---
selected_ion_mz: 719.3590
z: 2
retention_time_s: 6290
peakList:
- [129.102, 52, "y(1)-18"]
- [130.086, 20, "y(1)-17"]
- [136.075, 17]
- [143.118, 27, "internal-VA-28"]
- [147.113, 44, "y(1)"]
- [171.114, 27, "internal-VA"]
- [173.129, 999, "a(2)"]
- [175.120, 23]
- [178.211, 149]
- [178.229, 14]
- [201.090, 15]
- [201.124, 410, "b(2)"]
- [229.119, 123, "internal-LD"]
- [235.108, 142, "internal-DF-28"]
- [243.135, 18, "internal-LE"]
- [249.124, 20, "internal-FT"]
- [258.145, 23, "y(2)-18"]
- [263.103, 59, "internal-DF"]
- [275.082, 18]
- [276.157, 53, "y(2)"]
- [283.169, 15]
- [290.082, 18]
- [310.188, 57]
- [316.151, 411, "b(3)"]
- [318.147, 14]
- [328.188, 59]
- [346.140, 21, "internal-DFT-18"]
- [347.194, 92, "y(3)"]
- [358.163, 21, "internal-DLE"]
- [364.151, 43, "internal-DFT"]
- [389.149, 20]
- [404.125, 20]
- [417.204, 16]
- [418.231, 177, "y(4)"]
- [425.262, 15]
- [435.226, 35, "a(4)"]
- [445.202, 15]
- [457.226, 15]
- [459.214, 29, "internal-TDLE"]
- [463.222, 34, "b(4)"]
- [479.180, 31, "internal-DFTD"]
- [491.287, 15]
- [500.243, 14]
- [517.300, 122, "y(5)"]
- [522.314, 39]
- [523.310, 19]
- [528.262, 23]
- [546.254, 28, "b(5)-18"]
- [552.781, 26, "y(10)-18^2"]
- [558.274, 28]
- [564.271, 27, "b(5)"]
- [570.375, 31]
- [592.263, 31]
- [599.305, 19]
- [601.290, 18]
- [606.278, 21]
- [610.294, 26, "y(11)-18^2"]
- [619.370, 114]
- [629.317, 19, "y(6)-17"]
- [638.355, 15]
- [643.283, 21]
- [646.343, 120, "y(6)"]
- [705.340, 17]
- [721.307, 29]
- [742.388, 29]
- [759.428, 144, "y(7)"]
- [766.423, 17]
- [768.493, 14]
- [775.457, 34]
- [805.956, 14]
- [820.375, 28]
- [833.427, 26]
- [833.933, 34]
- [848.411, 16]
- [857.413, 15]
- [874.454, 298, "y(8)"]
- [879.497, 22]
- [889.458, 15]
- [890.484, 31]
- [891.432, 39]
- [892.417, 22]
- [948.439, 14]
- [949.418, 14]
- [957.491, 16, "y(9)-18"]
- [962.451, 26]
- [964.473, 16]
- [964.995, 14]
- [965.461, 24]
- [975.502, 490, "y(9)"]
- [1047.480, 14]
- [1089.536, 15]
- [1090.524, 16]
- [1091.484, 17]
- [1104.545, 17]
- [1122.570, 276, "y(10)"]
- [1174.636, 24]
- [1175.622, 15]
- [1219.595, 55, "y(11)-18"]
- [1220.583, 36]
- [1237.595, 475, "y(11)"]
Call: SLDFTDLEVAAEK
Conf.: very high
Mods: none
Formula: C63H100N14O24
Monoisotopic mass: 1436.7035 Da
Matched intensity: 76%
Neutral mass: 1436.703 Da
Stretches of unproven order: S1-L2

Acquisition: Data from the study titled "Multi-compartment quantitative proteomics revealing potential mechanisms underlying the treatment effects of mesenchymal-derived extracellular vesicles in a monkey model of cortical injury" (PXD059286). Sample from Macaca mulatta. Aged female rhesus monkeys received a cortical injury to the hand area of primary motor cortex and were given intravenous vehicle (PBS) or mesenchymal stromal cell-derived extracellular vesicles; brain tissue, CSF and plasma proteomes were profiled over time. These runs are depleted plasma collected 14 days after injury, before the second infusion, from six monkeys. Sample details: material: depleted plasma; health: cortical injury of primary motor cortex; time: 14 days after injury (before second infusion). Peptides were generated by digestion with trypsin. Note that the data were acquired on Orbitrap Fusion Lumos with HCD fragmentation.